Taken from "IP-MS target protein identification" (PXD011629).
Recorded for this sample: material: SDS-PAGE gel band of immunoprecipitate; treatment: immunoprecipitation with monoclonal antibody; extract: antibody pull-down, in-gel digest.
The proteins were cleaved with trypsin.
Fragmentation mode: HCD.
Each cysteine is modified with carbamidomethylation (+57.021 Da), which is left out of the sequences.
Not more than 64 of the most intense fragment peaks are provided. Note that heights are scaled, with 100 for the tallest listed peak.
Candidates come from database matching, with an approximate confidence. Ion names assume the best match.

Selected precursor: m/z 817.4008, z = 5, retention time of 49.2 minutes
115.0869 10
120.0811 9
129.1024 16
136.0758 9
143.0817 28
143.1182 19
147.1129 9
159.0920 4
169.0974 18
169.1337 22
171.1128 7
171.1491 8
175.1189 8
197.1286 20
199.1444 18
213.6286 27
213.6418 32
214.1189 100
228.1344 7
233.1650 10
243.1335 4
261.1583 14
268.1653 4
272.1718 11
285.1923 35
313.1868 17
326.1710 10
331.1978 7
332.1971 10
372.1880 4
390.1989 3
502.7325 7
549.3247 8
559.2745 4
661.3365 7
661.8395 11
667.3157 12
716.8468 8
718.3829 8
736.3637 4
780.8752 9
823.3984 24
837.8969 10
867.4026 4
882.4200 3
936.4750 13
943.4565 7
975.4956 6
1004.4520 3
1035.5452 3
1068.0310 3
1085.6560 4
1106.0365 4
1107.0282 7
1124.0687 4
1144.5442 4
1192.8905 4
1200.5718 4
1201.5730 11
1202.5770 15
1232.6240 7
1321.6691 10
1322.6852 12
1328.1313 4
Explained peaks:
* 115.0869 = a2
* 120.0811 = imm. F
* 129.1024 = y1-H2O
* 143.0817 = b2
* 147.1129 = y1
* 214.1189 = b3
* 261.1583 = y2
* 268.1653 = internal-AVP
* 285.1923 = a4
* 313.1868 = b4
* 326.1710 = internal-PVE
* 372.1880 = y3-H2O
* 390.1989 = y3
* 736.3637 = y6
* 823.3984 = y7
* 936.4750 = y8
* 975.4956 = y17 2+
* 1035.5452 = y9
* 1106.0365 = y19 2+
Possible peptides: {"AAAVPVEFQEHHLSEVQNM(+15.99)ASEEKLEQVLSSMKENK": "very likely, 90%"}
Modified residues: oxidation on M19 | Calculated mass: 4081.9725 Da | Precursor error: -1.2 ppm | From protein: Isocitrate dehydrogenase [NAD] subunit beta, mitochondrial (IDH3B, O43837) | Species: Homo sapiens